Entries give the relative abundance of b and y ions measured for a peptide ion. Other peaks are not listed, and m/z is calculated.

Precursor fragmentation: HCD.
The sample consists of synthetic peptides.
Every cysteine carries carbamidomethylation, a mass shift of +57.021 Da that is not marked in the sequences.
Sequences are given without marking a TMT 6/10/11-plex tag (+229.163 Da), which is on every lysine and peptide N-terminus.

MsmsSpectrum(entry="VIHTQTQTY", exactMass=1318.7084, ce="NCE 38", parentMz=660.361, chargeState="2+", mz=np.array([182.081,283.129,329.239,340.718,404.748,411.187,442.323,455.271,519.301,569.825,579.382,680.429,808.488,909.536,1037.594]), RelativeIntensity=np.array([34,24,63,59,68,2,100,38,16,2,60,24,15,5,1]), ion=["y1","y2","b1","b4++","b5++","y3","b2","b6++","b7++","b8++","b3","b4","b5","b6","b7"])

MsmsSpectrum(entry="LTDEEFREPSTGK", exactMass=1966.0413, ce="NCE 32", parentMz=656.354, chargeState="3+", mz=np.array([343.254,359.718,376.276,433.297,444.302,502.290,534.345,559.329,560.795,575.825,621.377,625.317,640.346,688.371,704.867,718.430,762.381,767.883,796.394,812.904,817.414,847.472,964.482]), RelativeIntensity=np.array([22,15,7,18,8,3,15,54,28,100,15,26,17,22,54,58,4,1,1,17,44,11,5]), ion=["b1","y5++","y1","y2","b2","y7++","y3","b3","b7++","y8++","y4","b8++","y9++","b4","y10++","y5","y11++","b11++","b12++","y12++","b5","y6","b6"])

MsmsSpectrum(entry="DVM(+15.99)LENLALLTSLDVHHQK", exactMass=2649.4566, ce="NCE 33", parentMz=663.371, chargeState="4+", mz=np.array([321.200,376.276,389.730,439.264,444.266,496.777,504.334,553.319,591.301,596.835,641.393,647.359,703.901,704.385,760.443,778.452,795.962,833.428,909.525,947.471,1131.592]), RelativeIntensity=np.array([6,24,12,10,6,8,17,8,31,36,22,100,66,73,72,12,43,16,5,39,10]), ion=["y3++","y1","y4++","y5++","b2","y6++","y2","y7++","b3","y8++","y3","y9++","y10++","b4","y11++","y4","y12++","b5","y14++","b6","b8"])

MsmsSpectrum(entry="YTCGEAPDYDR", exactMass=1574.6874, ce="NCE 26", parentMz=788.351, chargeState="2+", mz=np.array([175.119,290.146,393.234,453.209,494.281,568.236,654.312,665.289,711.333,736.326,840.376,911.413,922.390,1082.421,1123.493,1183.468,1286.556,1401.583]), RelativeIntensity=np.array([75,3,26,100,13,2,9,17,5,36,46,46,12,12,82,30,5,45]), ion=["y1","y2","b1","y3","b2","y4","b3","y5","b4","y6","b5","b6","y8","y9","b8","y10","b9","b10"])

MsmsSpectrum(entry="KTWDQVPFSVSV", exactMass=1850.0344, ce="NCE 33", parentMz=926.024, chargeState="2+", mz=np.array([205.118,391.219,587.428,608.858,635.340,657.385,688.476,730.919,734.408,774.435,823.969,867.485,874.555,989.582,1117.641,1216.709,1460.830]), RelativeIntensity=np.array([9,2,5,100,25,16,2,29,1,36,12,11,2,16,25,43,2]), ion=["y2","y4","b1","b6++","y6","b7++","b2","b8++","y7","b9++","b10++","b11++","b3","b4","b5","b6","b8"])